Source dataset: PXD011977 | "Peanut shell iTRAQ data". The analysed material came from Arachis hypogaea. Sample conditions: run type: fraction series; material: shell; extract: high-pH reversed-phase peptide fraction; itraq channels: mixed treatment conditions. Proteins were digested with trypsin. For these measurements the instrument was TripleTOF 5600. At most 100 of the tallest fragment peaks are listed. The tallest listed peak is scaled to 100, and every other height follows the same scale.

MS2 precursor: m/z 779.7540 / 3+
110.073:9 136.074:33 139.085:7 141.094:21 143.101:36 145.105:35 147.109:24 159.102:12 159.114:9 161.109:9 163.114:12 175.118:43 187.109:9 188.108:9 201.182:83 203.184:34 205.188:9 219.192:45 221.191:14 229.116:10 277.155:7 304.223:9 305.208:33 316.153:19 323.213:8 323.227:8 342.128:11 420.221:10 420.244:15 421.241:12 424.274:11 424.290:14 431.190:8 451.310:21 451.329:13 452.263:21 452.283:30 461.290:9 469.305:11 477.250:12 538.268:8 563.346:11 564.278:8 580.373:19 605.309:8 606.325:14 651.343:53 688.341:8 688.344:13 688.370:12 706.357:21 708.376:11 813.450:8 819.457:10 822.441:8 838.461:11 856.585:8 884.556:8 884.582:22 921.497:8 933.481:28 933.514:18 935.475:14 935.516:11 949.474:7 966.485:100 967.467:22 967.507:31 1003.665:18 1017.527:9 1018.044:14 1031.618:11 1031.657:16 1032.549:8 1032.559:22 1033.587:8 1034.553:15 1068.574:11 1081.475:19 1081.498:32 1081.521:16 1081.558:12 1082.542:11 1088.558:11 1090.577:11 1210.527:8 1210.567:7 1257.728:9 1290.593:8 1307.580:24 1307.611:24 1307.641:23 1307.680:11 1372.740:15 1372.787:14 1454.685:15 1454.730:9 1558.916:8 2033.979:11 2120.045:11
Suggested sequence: (itraq8)-FK(itraq8)FPENSVELYAER
Posterior probability: 99%
Competing matches: none found
Modified residues: an iTRAQ 8-plex tag on the N-terminus and an iTRAQ 8-plex tag on K2; Chemical formula: C94[13C]14H165N25[15N]2O30; Calculated mass: 2336.2626 Da; Mass error: -9.6 ppm; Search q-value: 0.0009; Precursor neutral mass: 2336.240 Da; Residues the ladder does not order: P4-E5, S7-E9, Y11-E13
Fragment assignments:
| m/z | ion |
|---|---|
| 175.118 | y1 |
| 538.268 | y4 |
| 651.343 | y5 |
| 966.485 | y8 |
| 452.283 | b1 |
| 884.582 | b2 |
| 1031.657 | b3 |
| 1257.728 | b5 |
| 949.474 | y8-NH3 |
| 424.290 | a1 |
| 856.585 | a2 |
| 1003.665 | a3 |
| 136.074 | Imm-Y |